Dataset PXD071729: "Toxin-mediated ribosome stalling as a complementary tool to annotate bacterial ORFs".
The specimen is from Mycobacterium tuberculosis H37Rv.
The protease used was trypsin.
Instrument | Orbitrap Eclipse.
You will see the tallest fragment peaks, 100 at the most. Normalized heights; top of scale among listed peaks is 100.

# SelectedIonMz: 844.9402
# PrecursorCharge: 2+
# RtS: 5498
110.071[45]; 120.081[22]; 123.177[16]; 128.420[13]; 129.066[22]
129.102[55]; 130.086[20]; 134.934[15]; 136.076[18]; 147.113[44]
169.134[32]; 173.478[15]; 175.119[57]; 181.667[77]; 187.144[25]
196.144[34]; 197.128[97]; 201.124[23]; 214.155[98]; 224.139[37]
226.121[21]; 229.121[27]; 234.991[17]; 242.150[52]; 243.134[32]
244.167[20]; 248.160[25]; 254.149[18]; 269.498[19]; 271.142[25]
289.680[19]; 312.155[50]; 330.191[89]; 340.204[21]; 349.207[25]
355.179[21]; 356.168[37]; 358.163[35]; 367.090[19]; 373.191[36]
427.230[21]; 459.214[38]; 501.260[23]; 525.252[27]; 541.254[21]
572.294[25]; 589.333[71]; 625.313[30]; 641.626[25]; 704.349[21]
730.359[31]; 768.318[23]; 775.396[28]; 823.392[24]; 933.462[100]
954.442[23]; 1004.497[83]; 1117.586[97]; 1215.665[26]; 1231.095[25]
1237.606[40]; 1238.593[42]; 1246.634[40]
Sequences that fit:
#1 ITDLELASAADEATLR: high, 99%
Mods: none | Theoretical neutral mass: 1687.8628 Da | Precursor mass error: +1.8 ppm | Matched intensity: 32% | Backbone bonds with an ion: 8 of 15 | Source protein: Phenolphthiocerol/phthiocerol polyketide synthase subunit C (ppsC, P96202) | Taxon: Mycobacterium tuberculosis | Measured neutral mass: 1687.866 Da
Interpreted peaks:
y9+: 933.46
y11+: 1117.59
b2-H2O+: 197.13
y10+: 1004.50
y5+: 589.33
y1+: 175.12
b3-H2O+: 312.16
y12+: 1246.63
internal-DLE: 358.16
y7+: 775.40
a2+: 187.14
b5+: 572.29
y6+: 704.35